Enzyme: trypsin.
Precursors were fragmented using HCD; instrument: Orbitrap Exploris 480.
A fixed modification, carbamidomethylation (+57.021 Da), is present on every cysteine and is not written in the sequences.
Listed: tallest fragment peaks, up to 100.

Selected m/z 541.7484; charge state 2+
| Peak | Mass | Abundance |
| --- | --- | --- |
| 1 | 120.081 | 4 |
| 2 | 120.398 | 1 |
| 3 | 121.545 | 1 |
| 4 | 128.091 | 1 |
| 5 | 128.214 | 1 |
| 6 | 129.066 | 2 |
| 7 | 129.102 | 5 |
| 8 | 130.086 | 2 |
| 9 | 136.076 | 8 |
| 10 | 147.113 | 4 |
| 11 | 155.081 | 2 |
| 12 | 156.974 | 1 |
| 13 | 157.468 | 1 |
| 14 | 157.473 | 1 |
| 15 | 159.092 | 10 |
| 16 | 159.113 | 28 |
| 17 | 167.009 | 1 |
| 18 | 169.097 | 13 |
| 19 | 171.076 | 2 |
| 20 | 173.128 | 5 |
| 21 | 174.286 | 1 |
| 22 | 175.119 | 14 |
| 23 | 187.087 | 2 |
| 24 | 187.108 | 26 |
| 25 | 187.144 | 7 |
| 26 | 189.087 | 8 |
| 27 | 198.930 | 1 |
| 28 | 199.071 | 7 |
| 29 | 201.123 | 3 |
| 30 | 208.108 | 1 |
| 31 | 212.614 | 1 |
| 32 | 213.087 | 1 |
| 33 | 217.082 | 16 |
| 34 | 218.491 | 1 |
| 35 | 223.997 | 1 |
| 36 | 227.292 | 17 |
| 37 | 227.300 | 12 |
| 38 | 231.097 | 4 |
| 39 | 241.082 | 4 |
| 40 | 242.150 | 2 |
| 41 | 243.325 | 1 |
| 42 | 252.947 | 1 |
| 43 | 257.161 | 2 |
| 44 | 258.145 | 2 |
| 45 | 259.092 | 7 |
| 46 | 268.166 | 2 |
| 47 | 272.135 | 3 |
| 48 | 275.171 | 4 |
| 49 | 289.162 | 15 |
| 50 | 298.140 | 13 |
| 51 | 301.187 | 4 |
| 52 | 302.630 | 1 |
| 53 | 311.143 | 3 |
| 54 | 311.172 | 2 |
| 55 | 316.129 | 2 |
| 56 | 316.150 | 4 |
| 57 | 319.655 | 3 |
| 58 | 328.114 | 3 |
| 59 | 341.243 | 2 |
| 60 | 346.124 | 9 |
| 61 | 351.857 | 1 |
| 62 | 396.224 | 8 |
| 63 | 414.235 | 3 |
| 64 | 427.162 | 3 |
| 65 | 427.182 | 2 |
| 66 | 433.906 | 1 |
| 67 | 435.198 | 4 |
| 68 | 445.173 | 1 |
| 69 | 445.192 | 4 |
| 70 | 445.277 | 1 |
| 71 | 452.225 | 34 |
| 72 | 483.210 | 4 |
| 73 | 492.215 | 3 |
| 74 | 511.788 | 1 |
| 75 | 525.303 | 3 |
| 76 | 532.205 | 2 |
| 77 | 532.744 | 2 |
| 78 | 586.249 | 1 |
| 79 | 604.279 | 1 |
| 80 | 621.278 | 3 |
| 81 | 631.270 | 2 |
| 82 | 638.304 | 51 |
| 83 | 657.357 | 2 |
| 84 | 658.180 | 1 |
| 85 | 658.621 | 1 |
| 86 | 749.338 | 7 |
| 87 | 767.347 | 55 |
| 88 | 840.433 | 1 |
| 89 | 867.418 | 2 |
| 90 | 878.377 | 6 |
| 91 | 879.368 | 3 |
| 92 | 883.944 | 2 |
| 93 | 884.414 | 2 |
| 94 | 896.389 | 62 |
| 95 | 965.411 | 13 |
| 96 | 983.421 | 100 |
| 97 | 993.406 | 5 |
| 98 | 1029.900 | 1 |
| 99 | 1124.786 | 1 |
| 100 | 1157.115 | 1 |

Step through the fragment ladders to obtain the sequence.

Since the precursor at m/z 541.7484 has charge 2+, its neutral mass is 1081.482 Da.

Reading the y ions from the C-terminus, with water plus a proton (19.018) as the start:
y1 175.119: +156.101 = R
y2 289.162: +114.043 = N
y3 452.225: +163.063 = Y
y4 638.304: +186.079 = W
y5 767.347: +129.043 = E
y6 896.389: +129.042 = E
y7 983.421: +87.032 = S
From the end of the y ladder to the whole peptide (MH+): 99.07 = V

b ions in order from the N-terminus, measured from a proton (1.007):
b2 187.108: +186.101 = a gap consistent with S + V
b3 316.150: +129.042 = E
b4 445.192: +129.042 = E
b5 631.270: +186.078 = W
Taking water and the last b ion from MH+ leaves 433.21 = an open gap

The peptide in the match is VSEEWYNR, at 1081.483 Da by calculation.

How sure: firm
Identified fragments: 136.08 [immonium Y] | 159.09 [immonium W] | 159.11 [a2] | 169.10 [b2-H2O] | 175.12 [y1] | 187.11 [b2] | 189.09 [internal SE-CO] | 199.07 [internal SE-H2O] | 217.08 [internal SE] | 231.10 [internal EE-CO] | 241.08 [internal EE-H2O] | 259.09 [internal EE] | 272.14 [y2-NH3] | 289.16 [y2] | 298.14 [b3-H2O] | 311.14 [y4-NH3++] | 316.13 [internal EW] | 316.15 [b3] | 319.66 [y4++] | 328.11 [internal SEE-H2O] | 346.12 [internal SEE] | 427.16 [internal EEW-H2O] | 427.18 [b4-H2O] | 435.20 [y3-NH3] | 445.17 [internal EEW] | 445.19 [b4] | 452.23 [y3] | 483.21 [y7-H2O++] | 492.22 [y7++] | 532.21 [internal SEEW] | 532.74 [precursor-H2O++] | 621.28 [y4-NH3] | 631.27 [b5] | 638.30 [y4] | 749.34 [y5-H2O] | 767.35 [y5] | 878.38 [y6-H2O] | 879.37 [y6-NH3] | 896.39 [y6] | 965.41 [y7-H2O] | 983.42 [y7]